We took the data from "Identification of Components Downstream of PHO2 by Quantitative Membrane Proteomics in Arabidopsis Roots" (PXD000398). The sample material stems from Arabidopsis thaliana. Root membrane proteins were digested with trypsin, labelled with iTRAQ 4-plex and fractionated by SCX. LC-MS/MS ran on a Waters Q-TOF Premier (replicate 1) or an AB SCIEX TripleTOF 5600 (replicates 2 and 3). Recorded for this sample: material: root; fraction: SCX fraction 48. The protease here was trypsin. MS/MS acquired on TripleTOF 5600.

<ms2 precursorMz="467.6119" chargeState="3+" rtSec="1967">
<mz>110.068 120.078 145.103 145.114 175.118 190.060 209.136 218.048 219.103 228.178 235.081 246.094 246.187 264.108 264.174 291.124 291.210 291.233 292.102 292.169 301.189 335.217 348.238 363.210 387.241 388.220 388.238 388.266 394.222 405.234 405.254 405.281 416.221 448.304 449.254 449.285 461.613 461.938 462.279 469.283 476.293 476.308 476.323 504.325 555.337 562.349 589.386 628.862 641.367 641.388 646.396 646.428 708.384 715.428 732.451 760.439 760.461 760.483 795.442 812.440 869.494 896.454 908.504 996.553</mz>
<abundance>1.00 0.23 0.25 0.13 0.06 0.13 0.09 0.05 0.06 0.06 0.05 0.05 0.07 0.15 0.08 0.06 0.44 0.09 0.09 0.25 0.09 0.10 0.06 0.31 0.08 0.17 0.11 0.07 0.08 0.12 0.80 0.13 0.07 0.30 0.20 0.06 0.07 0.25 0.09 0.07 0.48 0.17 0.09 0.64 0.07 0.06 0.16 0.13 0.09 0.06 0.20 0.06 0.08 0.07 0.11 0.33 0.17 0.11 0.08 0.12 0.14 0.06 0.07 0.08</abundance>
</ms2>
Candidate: [+144.1021]-FALIGNHVNK[+144.1021], probability 99%
PTMs: an iTRAQ 4-plex tag on the N-terminus and an iTRAQ 4-plex tag on K10; Mass error: -2.9 ppm; Explained intensity: 61%; Cleavages seen: 9 of 9; Precursor neutral mass: 1399.814 Da; Residues whose order the peaks leave open: none
Assignments: 110.07 imm H; 405.25 y2; 504.33 y3; 476.29 b3; 291.21 y1; 760.44 b6; 363.21 b2; 448.30 a3; 292.17 b1; 461.94 precursor-NH3+++; 120.08 imm F; 449.25 b7++; 646.40 b5; 589.39 b4; 812.44 y6; 335.22 a2; 996.55 b8; 387.24 y2-H2O; 461.61 precursor-H2O+++; 908.50 y7-NH3; 555.34 y9++; 641.39 y4